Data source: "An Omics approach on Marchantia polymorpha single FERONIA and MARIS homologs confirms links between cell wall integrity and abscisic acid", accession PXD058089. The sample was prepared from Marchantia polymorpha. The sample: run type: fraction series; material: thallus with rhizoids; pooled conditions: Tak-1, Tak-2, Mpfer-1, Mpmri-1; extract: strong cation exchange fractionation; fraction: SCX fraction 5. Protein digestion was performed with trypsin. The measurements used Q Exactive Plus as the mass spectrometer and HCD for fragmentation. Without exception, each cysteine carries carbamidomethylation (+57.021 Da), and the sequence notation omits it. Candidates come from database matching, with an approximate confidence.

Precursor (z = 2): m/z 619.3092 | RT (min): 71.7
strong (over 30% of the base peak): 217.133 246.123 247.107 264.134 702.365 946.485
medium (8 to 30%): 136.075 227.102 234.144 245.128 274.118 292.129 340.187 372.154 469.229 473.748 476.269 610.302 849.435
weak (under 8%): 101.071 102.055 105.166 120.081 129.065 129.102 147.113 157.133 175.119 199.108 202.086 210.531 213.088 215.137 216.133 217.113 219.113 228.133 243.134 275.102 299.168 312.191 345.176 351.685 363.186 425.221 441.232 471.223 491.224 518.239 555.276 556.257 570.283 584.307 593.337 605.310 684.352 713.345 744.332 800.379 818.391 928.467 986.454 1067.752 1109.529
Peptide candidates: {"QYPFPEIESK": "99%"}
PTMs: none | Calculated monoisotopic mass: 1236.6027 Da | Error: +1.0 ppm | Cleavages seen: 9 of 9 | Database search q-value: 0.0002 | Residues whose order the peaks leave open: none
Annotation:
a1 101.071
imm E 102.055
imm F 120.081
y1-H2O 129.102
imm Y 136.075
y1 147.113
internal PE-CO 199.108
internal EI-CO 215.137
y2-H2O 216.133
internal PF-CO 217.133
internal PE 227.102
y2 234.144
internal EI 243.134
internal PF 245.128
a2 264.134
b2-H2O 274.118
b2-NH3 275.102
b2 292.129
internal PEI 340.187
y3-H2O 345.176
y6++ 351.685
y3 363.186
b3-NH3 372.154
y7++ 425.221
internal PEIE 469.229
internal PFPE 471.223
y8++ 473.748
y4 476.269
b4-H2O 518.239
y9++ 555.276
internal PEIES 556.257
internal PFPEI 584.307
y5 605.310
prec-H2O++ 610.302
y6-H2O 684.352
y6 702.365
internal PFPEIE 713.345
b6-H2O 744.332
y7 849.435
y8-H2O 928.467
y8 946.485
b8-H2O 986.454